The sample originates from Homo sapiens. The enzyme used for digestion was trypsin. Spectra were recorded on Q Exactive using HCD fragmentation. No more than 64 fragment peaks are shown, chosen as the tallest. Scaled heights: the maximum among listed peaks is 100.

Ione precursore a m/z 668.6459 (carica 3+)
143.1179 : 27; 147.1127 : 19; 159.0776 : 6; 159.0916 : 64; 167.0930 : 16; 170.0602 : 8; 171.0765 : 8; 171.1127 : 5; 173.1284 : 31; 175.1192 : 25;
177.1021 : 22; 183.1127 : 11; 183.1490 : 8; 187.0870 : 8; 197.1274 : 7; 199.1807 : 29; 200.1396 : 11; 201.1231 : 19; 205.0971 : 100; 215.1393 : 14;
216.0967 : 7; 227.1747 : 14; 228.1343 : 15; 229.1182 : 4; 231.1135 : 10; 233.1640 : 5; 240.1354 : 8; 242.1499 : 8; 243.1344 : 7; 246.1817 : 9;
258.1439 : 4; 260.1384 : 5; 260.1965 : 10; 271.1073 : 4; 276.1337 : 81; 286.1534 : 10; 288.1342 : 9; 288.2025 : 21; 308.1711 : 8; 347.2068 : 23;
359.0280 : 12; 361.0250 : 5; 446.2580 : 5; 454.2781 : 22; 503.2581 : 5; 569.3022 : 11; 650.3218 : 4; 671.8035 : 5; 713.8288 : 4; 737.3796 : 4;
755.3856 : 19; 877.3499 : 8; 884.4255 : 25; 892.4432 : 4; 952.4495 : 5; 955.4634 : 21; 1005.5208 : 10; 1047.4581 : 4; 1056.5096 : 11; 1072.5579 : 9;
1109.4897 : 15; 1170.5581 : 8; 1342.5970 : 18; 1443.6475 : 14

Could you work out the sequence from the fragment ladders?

At charge 3+, a precursor m/z of 668.6459 gives a neutral mass of 2002.916 Da.

y-ion ladder, read starting at the C-terminus, from H2O plus a proton (19.018):
y1 147.1127: +128.0949 = K
y2 260.1965: +113.0838 = L/I
y3 454.2781: +194.0816 = H(+57.02)
y4 569.3022: +115.0241 = D
y5 755.3856: +186.0834 = W
y6 884.4255: +129.0399 = E
y7 955.4634: +71.0379 = A
y8 1056.5096: +101.0462 = T
y9 1170.5581: +114.0485 = N
y11 1342.5970: +172.0389 = a gap that fits D + G (order open)
y12 1443.6475: +101.0505 = T
MH+ exceeds the last y ion by 560.28, corresponding to a gap that this step does not resolve

b-ion series, N-terminus onward, starting at 1.007 (a proton):
b2 205.0971: +204.0898 = a gap that fits F + G (order open)
b3 276.1337: +71.0366 = A

From b 276.1337, y 1443.6475 and the neutral mass: 285.15 = a gap that fits E + R, or V + W (order open)

Result: (204.0898 Da)A(285.15 Da)T(172.0389 Da)NTAEWDH[+57.0215]LK, incomplete where a mass is shown. L is written for L/I.

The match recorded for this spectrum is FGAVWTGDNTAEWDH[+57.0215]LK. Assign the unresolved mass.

- FG: calculated 204.090, observed 204.0898
- VW: calculated 285.148, observed 285.15
- GD: calculated 172.048, observed 172.0389
The peptide's calculated mass is 2002.917 Da.

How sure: high, 90%
Annotation:
- 143.1179: int(AV-CO)
- 147.1127: y1
- 159.0776: int(TG)
- 159.0916: imm W
- 171.1127: int(AV)
- 177.1021: a2
- 187.0870: b2-H2O
- 205.0971: b2
- 216.0967: int(NT)
- 228.1343: int(GAV)
- 260.1384: int(WT-CO)
- 260.1965: y2
- 276.1337: b3
- 286.1534: int(VW)
- 288.1342: int(WT)
- 308.1711: int(H[+57.0215]L)
- 454.2781: y3
- 569.3022: y4
- 671.8035: y11++
- 737.3796: y5-H2O
- 755.3856: y5
- 884.4255: y6
- 955.4634: y7
- 1056.5096: y8
- 1170.5581: y9
- 1342.5970: y11
- 1443.6475: y12